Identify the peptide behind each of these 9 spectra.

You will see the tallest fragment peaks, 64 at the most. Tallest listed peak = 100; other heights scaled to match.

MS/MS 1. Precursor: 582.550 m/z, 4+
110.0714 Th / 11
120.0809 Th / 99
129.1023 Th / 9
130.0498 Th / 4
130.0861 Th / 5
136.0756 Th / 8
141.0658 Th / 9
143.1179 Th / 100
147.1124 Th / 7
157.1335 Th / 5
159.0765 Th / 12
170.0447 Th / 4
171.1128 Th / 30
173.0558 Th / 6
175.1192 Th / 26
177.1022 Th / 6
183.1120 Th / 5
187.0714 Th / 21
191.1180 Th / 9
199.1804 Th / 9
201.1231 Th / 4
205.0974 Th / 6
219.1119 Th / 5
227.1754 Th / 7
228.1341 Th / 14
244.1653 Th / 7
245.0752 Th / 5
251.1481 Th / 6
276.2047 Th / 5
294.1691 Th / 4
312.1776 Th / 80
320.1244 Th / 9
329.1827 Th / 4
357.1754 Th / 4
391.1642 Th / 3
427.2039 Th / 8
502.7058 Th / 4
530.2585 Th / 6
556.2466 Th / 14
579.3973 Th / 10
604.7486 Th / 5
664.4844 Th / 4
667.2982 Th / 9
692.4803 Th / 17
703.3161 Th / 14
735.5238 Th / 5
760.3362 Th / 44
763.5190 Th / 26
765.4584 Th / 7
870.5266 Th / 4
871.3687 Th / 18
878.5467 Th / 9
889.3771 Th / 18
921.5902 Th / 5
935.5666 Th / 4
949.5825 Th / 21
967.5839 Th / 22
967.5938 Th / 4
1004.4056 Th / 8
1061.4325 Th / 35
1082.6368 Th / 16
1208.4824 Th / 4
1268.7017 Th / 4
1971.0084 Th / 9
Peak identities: y1 at 175.12, y2 at 312.18, y3 at 427.20, y4 at 556.25, y5 at 703.32, y6 at 760.34, y7 at 889.38, y8 at 1004.41, y8++ at 502.71, y9 at 1061.43, y10++ at 604.75, y17 at 1971.01, b2 at 171.11, b3 at 228.13, b4 at 357.18, b9 at 935.57, y2-H2O at 294.17, y3-H2O++ at 205.10, y7-H2O at 871.37, a2 at 143.12, a4 at 329.18, int(GE-CO) at 159.08, int(GD) at 173.06, int(GE) at 187.07, int(AF-CO) at 191.12, int(LL-CO) at 199.18, int(AF) at 219.11, int(LL) at 227.18, int(DE) at 245.08, int(FGD) at 320.12, int(PVRLL) at 579.40, int(PVRLLL) at 692.48, Imm-H at 110.07, Imm-F at 120.08
Peptide call: GLGEPVRLLLAFGDEGFEDHR [very high, 99%]

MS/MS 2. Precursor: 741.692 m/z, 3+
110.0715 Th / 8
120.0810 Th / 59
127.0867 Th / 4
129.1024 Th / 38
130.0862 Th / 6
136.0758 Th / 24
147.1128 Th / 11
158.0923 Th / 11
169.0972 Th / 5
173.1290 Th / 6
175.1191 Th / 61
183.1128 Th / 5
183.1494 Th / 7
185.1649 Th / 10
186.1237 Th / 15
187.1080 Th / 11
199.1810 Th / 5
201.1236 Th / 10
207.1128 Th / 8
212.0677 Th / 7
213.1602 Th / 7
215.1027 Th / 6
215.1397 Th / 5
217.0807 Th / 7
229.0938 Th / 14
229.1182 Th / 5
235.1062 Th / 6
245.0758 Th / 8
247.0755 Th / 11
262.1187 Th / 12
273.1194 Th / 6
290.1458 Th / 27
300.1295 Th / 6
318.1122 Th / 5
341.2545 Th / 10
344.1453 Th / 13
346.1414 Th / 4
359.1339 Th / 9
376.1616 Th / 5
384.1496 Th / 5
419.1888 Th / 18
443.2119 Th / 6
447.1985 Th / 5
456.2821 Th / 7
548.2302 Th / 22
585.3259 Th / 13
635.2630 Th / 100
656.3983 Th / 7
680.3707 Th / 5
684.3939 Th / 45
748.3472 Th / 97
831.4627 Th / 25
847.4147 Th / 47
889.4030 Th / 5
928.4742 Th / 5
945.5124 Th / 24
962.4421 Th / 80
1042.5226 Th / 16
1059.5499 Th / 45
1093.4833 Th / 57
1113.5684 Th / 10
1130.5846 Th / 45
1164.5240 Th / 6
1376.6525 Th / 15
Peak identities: y1 at 175.12, y2 at 290.15, y3 at 419.19, y4 at 548.23, y5 at 635.26, y6 at 748.35, y7 at 847.41, y8 at 962.44, y9 at 1093.48, y10 at 1164.52, b3 at 341.25, b4 at 456.28, b5 at 585.33, b6 at 684.39, b7 at 831.46, b8 at 945.51, b9 at 1059.55, b10 at 1130.58, b12 at 1376.65, y1-NH3 at 158.09, y2-NH3 at 273.12, b8-NH3 at 928.47, b9-NH3 at 1042.52, b10-NH3 at 1113.57, a6 at 656.40, int(LS-CO) at 173.13, int(LS-H2O) at 183.11, int(LV-CO) at 185.16, int(VD-CO) at 187.11, int(LS) at 201.12, int(LV) at 213.16, int(VD) at 215.10, int(SE) at 217.08, int(NN) at 229.09, int(EV) at 229.12, int(DE) at 245.08, int(MD) at 247.08, int(FN) at 262.12, int(NNA) at 300.13, int(AMD) at 318.11, int(VDE) at 344.15, int(MDV) at 346.14, int(FNN) at 376.16, int(VDEV) at 443.21, int(FNNA) at 447.20, Imm-F at 120.08
Peptide call: KLVDEVFNNAMDVLSEEDR [very high, 99%]

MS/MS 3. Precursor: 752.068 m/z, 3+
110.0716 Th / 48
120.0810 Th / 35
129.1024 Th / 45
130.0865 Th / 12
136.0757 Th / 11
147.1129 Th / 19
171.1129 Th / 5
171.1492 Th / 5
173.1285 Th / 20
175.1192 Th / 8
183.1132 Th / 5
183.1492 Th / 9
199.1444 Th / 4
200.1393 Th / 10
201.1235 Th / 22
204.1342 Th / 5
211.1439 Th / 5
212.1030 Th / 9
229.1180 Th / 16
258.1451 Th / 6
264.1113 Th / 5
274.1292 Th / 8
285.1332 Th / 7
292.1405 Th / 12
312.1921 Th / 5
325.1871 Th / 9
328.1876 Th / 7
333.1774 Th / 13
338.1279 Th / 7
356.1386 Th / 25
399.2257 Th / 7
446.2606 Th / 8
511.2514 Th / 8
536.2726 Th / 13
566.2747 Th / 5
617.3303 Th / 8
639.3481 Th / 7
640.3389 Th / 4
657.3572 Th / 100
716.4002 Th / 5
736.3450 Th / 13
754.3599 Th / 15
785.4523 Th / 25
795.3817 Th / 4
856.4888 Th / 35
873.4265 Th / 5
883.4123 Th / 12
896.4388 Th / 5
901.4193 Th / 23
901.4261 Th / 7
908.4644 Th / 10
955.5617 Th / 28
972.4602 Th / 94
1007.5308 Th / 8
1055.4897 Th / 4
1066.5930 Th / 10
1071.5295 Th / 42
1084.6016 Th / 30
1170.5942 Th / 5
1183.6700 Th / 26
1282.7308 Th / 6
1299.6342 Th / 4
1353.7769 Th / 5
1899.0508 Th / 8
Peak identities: y1 at 147.11, y3 at 333.18, y4 at 446.26, y6 at 657.36, y7 at 785.45, y8 at 856.49, y9 at 955.56, y10 at 1084.60, y11 at 1183.67, y12 at 1282.73, y13 at 1353.78, y18 at 1899.05, b3 at 356.14, b5 at 566.27, b7 at 754.36, b8 at 901.43, b9 at 972.46, b10 at 1071.53, b10++ at 536.27, b11 at 1170.59, b12 at 1299.63, y1-H2O at 129.10, y1-NH3 at 130.09, y2-H2O at 258.15, y6-H2O at 639.35, y10-H2O at 1066.59, b3-CH4SO at 292.14, b3-H2O at 338.13, b7-H2O at 736.35, b8-H2O at 883.41, b9-CH4SO at 908.46, b10-CH4SO at 1007.53, a8 at 873.43, int(AV) at 171.11, int(VV-CO) at 171.15, int(PI-CO) at 183.15, int(VV) at 199.14, int(AK) at 200.14, int(VE-CO) at 201.12, int(PI) at 211.14, int(PN) at 212.10, int(VE) at 229.12, int(PIT) at 312.19, int(PNI) at 325.19, int(VVE) at 328.19, int(PITS) at 399.23, int(PNIGE) at 511.25, int(PITSFA) at 617.33, Imm-H at 110.07, Imm-F at 120.08
Peptide call: M[+15.9949]AHPITSFAVVEVAKPNIGEK [very high, 99%]

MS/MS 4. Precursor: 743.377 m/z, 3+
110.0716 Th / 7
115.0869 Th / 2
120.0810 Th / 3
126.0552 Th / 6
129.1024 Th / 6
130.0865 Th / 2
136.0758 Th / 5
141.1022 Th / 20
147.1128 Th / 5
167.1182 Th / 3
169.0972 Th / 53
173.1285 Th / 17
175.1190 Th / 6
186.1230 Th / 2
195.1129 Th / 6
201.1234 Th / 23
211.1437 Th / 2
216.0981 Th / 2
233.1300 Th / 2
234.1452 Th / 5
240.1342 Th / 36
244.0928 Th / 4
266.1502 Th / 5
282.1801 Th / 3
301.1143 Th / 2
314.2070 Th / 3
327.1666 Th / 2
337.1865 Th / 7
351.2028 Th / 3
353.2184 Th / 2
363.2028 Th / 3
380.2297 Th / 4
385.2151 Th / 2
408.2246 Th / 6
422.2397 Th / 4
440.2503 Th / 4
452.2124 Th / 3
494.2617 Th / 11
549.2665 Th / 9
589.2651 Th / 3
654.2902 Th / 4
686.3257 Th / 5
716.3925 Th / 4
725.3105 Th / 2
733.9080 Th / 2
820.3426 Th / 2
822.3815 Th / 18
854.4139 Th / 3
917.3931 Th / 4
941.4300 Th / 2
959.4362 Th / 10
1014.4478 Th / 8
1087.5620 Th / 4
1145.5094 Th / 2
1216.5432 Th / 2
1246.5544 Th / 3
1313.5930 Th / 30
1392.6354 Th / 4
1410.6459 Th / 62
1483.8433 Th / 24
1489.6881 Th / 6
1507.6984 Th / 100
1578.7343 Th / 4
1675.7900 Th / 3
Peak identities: y1 at 147.11, y2 at 234.15, y4 at 494.26, y5 at 654.29, y7 at 822.38, y8 at 959.44, y10 at 1145.51, y11 at 1216.54, y12 at 1313.59, y13 at 1410.65, y14 at 1507.70, y15 at 1578.73, y16 at 1675.79, b2 at 201.12, b3 at 314.21, y1-H2O at 129.10, y1-NH3 at 130.09, y8-H2O at 941.43, y13-H2O at 1392.64, y14-H2O at 1489.69, a2 at 173.13, int(PA-CO) at 141.10, int(PP-CO) at 167.12, int(PA) at 169.10, int(PP) at 195.11, int(LP) at 211.14, int(PAA) at 240.13, int(PAP) at 266.15, int(LPA) at 282.18, int(PAAP) at 337.19, int(LPAA) at 353.22, int(PAPP) at 363.20, int(PAAPA) at 408.22, int(PPAAD) at 452.21, int(PPPAAD) at 549.27, Imm-H at 110.07, Imm-Y at 136.08
Peptide call: SLLPAAPAPPPAADHPAC[+57.0215]PYSK [very high, 99%]

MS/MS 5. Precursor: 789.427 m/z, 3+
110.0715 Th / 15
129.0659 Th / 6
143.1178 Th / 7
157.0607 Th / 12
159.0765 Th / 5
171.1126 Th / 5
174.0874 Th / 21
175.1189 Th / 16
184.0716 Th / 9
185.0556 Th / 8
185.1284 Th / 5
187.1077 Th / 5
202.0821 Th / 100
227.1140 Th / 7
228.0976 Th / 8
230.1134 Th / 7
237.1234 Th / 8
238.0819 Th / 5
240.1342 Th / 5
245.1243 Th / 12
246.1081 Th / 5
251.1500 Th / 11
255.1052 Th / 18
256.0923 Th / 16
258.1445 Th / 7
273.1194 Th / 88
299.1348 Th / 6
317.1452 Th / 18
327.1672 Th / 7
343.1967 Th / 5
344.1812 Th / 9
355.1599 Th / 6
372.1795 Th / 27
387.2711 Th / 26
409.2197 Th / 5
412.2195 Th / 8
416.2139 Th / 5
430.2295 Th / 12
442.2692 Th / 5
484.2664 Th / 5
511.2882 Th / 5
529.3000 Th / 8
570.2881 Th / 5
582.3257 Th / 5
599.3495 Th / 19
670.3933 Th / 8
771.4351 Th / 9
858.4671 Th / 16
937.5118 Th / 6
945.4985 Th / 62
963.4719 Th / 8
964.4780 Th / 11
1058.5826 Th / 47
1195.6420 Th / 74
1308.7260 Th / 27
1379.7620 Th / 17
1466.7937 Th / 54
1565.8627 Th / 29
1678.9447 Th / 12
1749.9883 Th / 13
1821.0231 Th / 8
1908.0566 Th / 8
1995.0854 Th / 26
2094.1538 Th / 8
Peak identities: y1 at 175.12, y3 at 387.27, y5 at 599.35, y6 at 670.39, y7 at 771.44, y8 at 858.47, y9 at 945.50, y10 at 1058.58, y11 at 1195.64, y12 at 1308.73, y13 at 1379.76, y14 at 1466.79, y15 at 1565.86, y16 at 1678.94, y17 at 1749.99, y18 at 1821.02, y19 at 1908.06, y20 at 1995.09, y21 at 2094.15, b2 at 202.08, b3 at 273.12, y5-NH3 at 582.33, b2-H2O at 184.07, b2-NH3 at 185.06, b3-H2O at 255.11, b3-NH3 at 256.09, b4-NH3 at 355.16, a2 at 174.09, a3 at 245.12, int(AV-CO) at 143.12, int(SA) at 159.08, int(AV) at 171.11, int(AL) at 185.13, int(VS) at 187.11, int(SSA-H2O) at 228.10, int(SAA) at 230.11, int(SAV-H2O) at 240.13, int(SSA) at 246.11, int(LH) at 251.15, int(SAV) at 258.14, int(SSAA) at 317.15, int(SAAL) at 343.20, int(SALH) at 409.22, Imm-H at 110.07
Peptide call: NSAVSSAALVSALHLSSTAPDLVR [very high, 99%]

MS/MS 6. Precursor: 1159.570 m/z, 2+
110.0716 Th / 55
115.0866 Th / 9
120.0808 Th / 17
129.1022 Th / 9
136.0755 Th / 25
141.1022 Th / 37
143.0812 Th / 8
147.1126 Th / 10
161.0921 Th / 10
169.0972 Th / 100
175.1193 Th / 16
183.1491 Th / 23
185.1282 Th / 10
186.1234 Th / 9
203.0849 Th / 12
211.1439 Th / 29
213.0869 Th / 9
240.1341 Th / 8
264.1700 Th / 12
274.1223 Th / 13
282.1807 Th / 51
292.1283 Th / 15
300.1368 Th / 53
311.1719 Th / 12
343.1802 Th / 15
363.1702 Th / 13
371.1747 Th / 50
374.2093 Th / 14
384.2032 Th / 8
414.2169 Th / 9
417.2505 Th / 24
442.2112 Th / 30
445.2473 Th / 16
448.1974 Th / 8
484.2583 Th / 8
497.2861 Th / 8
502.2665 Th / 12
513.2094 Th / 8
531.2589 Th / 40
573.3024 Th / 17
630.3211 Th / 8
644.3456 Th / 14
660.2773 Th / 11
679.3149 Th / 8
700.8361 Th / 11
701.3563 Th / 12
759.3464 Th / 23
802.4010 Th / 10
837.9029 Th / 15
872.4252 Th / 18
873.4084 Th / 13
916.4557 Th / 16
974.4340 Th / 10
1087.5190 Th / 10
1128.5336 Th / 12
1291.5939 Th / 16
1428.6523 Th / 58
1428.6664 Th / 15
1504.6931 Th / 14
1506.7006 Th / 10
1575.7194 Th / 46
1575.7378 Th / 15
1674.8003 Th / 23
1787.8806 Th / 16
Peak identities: y2 at 161.09, y4 at 363.17, y6 at 531.26, y7 at 644.35, y16++ at 873.41, b2 at 169.10, b3 at 282.18, b4 at 445.25, b5 at 573.30, b6 at 701.36, b7 at 802.40, b8 at 916.46, b10 at 1128.53, b11 at 1291.59, b12 at 1428.65, b13 at 1575.72, b14 at 1674.80, b14++ at 837.90, b15 at 1787.88, y2-H2O at 143.08, b3-H2O at 264.17, a2 at 141.10, a4 at 417.25, int(PL-CO) at 183.15, int(AM) at 203.08, int(PL) at 211.14, int(PD) at 213.09, int(AMA) at 274.12, int(YQ) at 292.13, int(PAM) at 300.14, int(PAMA) at 371.17, int(PLY) at 374.21, int(HFV) at 384.20, int(PAMAA) at 442.21, int(YHF) at 448.20, int(HFVL) at 497.29, int(PLYQ) at 502.27, int(PDYH) at 513.21, int(PLYQQ) at 630.32, int(PDYHF) at 660.28, int(PDYHFV) at 759.35, Imm-H at 110.07, Imm-F at 120.08, Imm-Y at 136.08
Peptide call: APLYQQTNPDYHFVLPAMAAA [very high, 98%]

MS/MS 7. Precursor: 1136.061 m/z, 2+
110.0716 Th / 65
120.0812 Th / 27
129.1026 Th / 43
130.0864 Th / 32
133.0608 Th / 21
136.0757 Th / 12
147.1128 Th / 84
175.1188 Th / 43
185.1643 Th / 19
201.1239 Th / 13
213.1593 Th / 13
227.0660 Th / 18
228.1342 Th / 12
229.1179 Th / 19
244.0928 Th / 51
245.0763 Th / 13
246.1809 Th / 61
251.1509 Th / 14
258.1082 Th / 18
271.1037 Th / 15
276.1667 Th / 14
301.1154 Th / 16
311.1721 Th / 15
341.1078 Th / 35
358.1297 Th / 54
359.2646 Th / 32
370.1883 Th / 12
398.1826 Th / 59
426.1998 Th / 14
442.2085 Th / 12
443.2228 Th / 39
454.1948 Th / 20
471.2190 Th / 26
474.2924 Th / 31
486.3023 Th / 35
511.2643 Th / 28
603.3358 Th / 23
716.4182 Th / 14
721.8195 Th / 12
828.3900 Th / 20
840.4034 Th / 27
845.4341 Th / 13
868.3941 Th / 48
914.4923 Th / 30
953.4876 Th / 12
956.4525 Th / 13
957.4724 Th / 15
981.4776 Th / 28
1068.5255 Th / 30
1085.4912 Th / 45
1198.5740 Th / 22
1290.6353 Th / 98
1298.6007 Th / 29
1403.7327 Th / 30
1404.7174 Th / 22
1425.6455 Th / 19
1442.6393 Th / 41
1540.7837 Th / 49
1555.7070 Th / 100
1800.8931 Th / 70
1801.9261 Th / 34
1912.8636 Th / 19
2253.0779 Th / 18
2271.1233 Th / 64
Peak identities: y1 at 147.11, y2 at 246.18, y3 at 359.26, y4 at 474.29, y5 at 603.34, y6 at 716.42, y11 at 1290.64, y12 at 1403.73, y13 at 1540.78, y15 at 1800.89, b2 at 244.09, b3 at 301.12, b5 at 471.22, b8 at 868.39, b9 at 981.48, b12 at 1298.60, b14 at 1555.71, b17 at 1912.86, y1-H2O at 129.10, y1-NH3 at 130.09, b2-NH3 at 227.07, b4-NH3 at 341.11, b5-NH3 at 454.19, a5 at 443.22, a8 at 840.40, a9 at 953.49, precursor at 2271.12, int(LV-CO) at 185.16, int(IS) at 201.12, int(LV) at 213.16, int(GGL) at 228.13, int(DL) at 229.12, int(ED) at 245.08, int(HI) at 251.15, int(EQ) at 258.11, int(PYH) at 398.18, int(LPYH) at 511.26, Imm-H at 110.07, Imm-Y at 136.08
Peptide call: DQGGLPYHISTEQEIEDLVK [very high, 99%]

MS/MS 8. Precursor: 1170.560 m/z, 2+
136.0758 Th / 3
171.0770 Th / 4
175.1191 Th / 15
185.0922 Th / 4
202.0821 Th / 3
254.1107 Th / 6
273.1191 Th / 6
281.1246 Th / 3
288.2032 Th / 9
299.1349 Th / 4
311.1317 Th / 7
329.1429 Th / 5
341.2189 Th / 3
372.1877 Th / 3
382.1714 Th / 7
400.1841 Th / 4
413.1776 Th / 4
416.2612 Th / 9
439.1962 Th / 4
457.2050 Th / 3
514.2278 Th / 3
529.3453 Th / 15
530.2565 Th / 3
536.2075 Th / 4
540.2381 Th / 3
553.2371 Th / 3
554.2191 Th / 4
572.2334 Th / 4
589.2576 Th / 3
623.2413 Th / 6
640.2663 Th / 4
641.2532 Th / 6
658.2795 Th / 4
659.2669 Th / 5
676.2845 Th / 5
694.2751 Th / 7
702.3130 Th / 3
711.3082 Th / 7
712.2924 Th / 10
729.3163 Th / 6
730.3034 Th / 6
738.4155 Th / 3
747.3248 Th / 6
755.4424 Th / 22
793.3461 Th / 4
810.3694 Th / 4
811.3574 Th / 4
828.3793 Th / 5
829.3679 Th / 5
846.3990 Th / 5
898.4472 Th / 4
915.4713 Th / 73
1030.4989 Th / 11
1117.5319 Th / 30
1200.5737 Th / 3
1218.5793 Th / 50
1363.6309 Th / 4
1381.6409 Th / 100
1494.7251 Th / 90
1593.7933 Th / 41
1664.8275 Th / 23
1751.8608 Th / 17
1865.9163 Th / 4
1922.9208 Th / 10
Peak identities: y1 at 175.12, y2 at 288.20, y3 at 416.26, y4 at 529.35, y6 at 755.44, y7 at 915.47, y8 at 1030.50, y9 at 1117.53, y10 at 1218.58, y11 at 1381.64, y12 at 1494.73, y13 at 1593.79, y14 at 1664.83, y15 at 1751.86, y16 at 1865.92, y17 at 1922.92, b7 at 589.26, b8 at 676.28, b9 at 747.32, b10 at 846.40, y6-NH3 at 738.42, y7-NH3 at 898.45, y10-H2O at 1200.57, y11-H2O at 1363.63, b4-H2O at 299.13, b5-H2O at 400.18, b6-H2O at 457.21, b7-NH3 at 572.23, b8-H2O at 658.28, b8-NH3 at 659.27, b9-H2O at 729.32, b9-NH3 at 730.30, b10-H2O at 828.38, b10-NH3 at 829.37, int(NS) at 202.08, int(TGN) at 273.12, int(NSAV) at 372.19, Imm-Y at 136.08
Peptide call: AGSTTGNSAVIYTSDC[+57.0215]PELQLR [very high, 99%]

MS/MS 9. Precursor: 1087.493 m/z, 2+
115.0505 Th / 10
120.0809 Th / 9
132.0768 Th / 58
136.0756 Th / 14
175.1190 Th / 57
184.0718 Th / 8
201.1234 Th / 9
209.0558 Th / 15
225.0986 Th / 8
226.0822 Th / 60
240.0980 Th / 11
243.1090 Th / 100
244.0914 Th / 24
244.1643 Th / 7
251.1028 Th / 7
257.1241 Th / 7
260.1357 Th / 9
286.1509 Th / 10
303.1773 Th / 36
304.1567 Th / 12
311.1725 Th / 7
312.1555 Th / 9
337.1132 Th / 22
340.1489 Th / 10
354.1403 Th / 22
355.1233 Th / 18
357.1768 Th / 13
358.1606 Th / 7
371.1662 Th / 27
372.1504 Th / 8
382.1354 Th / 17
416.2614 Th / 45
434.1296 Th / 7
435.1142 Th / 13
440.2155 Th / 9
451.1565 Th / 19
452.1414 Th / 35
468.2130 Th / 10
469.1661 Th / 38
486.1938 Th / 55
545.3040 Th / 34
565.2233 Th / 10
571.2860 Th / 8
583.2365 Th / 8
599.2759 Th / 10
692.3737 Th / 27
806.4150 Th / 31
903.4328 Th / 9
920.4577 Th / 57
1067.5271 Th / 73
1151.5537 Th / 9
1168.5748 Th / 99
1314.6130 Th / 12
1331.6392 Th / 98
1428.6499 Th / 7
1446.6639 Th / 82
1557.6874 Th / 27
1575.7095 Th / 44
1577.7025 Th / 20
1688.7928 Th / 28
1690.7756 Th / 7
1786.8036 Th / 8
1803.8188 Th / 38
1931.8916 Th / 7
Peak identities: y1 at 175.12, y2 at 303.18, y3 at 416.26, y4 at 545.30, y5 at 692.37, y6 at 806.42, y7 at 920.46, y8 at 1067.53, y9 at 1168.57, y10 at 1331.64, y11 at 1446.66, y12 at 1575.71, y13 at 1688.79, y14 at 1803.82, y15 at 1931.89, b2 at 243.11, b3 at 371.17, b4 at 486.19, b5 at 599.28, y2-NH3 at 286.15, y7-NH3 at 903.43, y9-NH3 at 1151.55, y10-NH3 at 1314.61, y11-H2O at 1428.65, y12-H2O at 1557.69, y14-NH3 at 1786.80, b2-H2O at 225.10, b2-NH3 at 226.08, b3-NH3 at 354.14, b4-NH3 at 469.17, a5 at 571.29, int(QD) at 244.09, int(QQ) at 257.12, int(DIE-H2O) at 340.15, int(QDI) at 357.18, int(DIE) at 358.16, int(QQD) at 372.15, Imm-F at 120.08, Imm-Y at 136.08
Peptide call: NQQDIEDYTFNNFEIQR [very high, 99%]

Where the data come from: The study covers Spodoptera frugiperda and Trichoplusia ni. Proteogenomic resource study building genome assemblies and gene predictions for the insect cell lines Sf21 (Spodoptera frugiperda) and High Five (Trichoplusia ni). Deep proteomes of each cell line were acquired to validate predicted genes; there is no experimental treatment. Proteins were subjected to digestion with trypsin. The peak lists were processed by MaxQuant, which moves fragments of known charge to their 1+ m/z.